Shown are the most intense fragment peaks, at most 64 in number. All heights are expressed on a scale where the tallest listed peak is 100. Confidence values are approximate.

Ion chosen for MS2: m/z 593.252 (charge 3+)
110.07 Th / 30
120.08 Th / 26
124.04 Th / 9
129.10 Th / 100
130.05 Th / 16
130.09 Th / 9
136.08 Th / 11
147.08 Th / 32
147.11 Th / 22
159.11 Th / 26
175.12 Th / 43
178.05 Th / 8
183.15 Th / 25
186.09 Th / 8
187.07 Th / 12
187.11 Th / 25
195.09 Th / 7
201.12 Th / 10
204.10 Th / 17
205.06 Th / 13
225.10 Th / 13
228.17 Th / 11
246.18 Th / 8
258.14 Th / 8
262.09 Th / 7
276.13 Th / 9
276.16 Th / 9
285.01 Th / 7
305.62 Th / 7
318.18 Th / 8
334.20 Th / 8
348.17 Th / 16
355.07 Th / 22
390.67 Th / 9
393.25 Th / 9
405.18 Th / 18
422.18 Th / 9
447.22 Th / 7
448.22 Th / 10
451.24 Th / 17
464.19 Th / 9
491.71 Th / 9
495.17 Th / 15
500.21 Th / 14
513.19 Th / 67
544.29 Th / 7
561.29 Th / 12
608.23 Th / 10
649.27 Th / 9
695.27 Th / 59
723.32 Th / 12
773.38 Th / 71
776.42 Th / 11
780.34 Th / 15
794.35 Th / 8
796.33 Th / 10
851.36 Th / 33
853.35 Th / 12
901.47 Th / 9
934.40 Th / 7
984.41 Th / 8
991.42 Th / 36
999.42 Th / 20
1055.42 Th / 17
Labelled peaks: 513.19 [b5], 695.27 [y6], 175.12 [y1], 991.42 [y10-CH4SO], 851.36 [y8], 110.07 [H immonium], 1055.42 [y10], 780.34 [b8], 495.17 [b5-H2O], 723.32 [b7], 448.22 [y4], 608.23 [y5], 464.19 [b9++], 390.67 [b8++], 794.35 [y7], 984.41 [b10], 305.62 [b6++], 934.40 [y9-CH4SO], 262.09 [internal GM[+15.9949]G], 195.09 [b2]
Proposed sequence: HGASC[+57.0215]PIGM[+15.9949]GVSC[+57.0215]SADR
Confidence: 99%
Modifications: carbamidomethylation on C5, oxidation on M9 and carbamidomethylation on C13; Elemental formula: C68H112N24O26S3; Monoisotopic mass: 1776.7342 Da; Backbone bonds with an ion: 11 of 16; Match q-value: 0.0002; Neutral mass: 1776.734 Da

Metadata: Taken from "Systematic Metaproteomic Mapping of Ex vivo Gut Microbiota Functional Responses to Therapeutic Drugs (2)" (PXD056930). The sample: organism: human gut metagenome; material: feces (ex vivo cultured gut microbiota). Proteins were subjected to digestion with trypsin. These are HCD spectra acquired on Orbitrap Exploris 480.